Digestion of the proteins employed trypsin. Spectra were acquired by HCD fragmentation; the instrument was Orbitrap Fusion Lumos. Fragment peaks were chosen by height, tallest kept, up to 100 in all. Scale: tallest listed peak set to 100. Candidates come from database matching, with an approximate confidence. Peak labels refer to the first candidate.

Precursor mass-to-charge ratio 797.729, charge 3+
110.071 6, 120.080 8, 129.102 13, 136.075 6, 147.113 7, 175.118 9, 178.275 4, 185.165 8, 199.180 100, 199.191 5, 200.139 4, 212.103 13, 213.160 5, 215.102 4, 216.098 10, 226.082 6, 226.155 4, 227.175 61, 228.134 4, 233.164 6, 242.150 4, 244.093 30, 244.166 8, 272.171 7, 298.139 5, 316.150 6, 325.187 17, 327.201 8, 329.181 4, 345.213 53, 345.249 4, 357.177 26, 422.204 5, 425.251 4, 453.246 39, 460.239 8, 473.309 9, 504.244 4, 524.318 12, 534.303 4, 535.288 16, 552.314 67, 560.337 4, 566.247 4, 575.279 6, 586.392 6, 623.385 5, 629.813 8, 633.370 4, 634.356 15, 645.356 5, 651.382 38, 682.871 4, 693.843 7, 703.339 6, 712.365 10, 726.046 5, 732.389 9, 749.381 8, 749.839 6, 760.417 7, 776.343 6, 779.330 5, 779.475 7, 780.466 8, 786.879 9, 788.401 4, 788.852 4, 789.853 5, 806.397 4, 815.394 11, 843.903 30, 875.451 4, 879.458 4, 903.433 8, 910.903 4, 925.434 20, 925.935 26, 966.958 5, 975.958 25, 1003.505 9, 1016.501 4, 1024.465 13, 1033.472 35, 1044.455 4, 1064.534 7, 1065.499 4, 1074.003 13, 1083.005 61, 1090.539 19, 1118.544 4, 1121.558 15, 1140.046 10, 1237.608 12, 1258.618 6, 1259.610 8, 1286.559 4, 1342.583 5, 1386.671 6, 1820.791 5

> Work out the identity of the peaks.
immonium H (110.071); immonium F (120.080); y1-H2O+ (129.102); immonium Y (136.075); y1+ (147.113); int(IV-CO) (185.165); a2+ (199.180); int(IV) (213.160); int(VD) (215.102); b2+ (227.175); int(VDT-H2O) (298.139); int(VDT) (316.150); y3-H2O+ (327.201); y3+ (345.213); y4+ (460.239); y13++ (629.813); y6+ (645.356); y15++ (693.843); y7+ (732.389); y16++ (786.879); y17++ (815.394); y18++ (843.903); y8+ (879.458); y19++ (925.434); y19++ isotope (925.935); y20-H2O++ (966.958); y20++ (975.958); y21-H2O++ (1024.465); y21++ (1033.472); y11+ (1064.534); y22-H2O++ (1074.003); y22++ (1083.005); y12+ (1121.558); y13+ (1258.618); y13+ isotope (1259.610); y15+ (1386.671)

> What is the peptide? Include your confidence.
IIVDTYGGWGAHGGGAFSGKDPTK
Confidence: confident, 99%

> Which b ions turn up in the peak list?
b2.